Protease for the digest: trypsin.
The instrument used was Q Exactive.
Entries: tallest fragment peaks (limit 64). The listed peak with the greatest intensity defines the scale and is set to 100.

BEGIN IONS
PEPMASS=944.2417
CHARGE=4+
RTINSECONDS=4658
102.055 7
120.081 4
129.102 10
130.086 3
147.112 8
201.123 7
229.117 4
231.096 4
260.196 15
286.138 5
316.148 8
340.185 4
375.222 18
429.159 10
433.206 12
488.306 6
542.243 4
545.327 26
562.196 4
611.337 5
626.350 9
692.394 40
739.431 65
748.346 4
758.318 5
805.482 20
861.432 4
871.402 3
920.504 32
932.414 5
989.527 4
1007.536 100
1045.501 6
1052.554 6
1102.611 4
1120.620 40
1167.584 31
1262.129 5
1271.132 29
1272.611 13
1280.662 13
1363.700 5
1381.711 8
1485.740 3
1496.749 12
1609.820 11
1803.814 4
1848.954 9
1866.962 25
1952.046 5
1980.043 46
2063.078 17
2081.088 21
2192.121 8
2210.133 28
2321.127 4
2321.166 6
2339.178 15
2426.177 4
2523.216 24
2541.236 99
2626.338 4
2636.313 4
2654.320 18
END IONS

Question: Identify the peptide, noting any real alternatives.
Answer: KPLESALPSEDLTDLKELTEESDLLSDIFGLDLK (confidence 99%)

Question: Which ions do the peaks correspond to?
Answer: 102.055: E immonium; 120.081: F immonium; 129.102: y1-H2O; 130.086: y1-NH3; 147.112: y1; 201.123: internal-LS; 229.117: internal-DL; 231.096: internal-TE; 260.196: y2; 286.138: internal-GLD; 316.148: internal-SDL; 340.185: internal-PLE; 375.222: y3; 429.159: internal-PSED; 433.206: internal-DIFG; 488.306: y4; 542.243: internal-PSEDL; 545.327: y5; 611.337: internal-PLESAL; 626.350: b6; 692.394: y6; 739.431: b7; 805.482: y7; 920.504: y8; 989.527: y9-H2O; 1007.536: y9; 1052.554: b10; 1102.611: y10-H2O; 1120.620: y10; 1167.584: b11; 1271.132: b23 2+; 1280.662: b12; 1363.700: b13-H2O; 1381.711: b13; 1496.749: b14; 1609.820: b15; 1848.954: b17-H2O; 1866.962: b17; 1952.046: a18; 1980.043: b18; 2063.078: b19-H2O; 2081.088: b19; 2192.121: b20-H2O; 2210.133: b20; 2321.166: b21-H2O; 2339.178: b21; 2523.216: b23-H2O; 2541.236: b23; 2626.338: a24; 2636.313: b24-H2O; 2654.320: b24